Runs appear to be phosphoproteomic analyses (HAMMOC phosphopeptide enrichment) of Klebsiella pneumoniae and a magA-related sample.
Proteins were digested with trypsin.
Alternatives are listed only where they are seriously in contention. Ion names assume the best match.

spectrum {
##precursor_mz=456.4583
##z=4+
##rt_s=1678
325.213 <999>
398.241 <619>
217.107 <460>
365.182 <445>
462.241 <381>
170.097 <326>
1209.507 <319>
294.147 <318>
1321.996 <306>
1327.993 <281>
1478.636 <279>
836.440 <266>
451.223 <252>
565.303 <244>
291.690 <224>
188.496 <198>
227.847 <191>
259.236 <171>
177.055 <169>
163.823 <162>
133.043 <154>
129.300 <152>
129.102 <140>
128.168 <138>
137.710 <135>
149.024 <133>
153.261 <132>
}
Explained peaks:
- 398.241: y4-64
- 365.182: y3
- 462.241: y4
- 294.147: y2
- 133.043: imm C(cam)
- 129.102: y1-18
Best hit: HGFHIHAEGSC[+57.0215]QPAM[+15.9949]K [60%]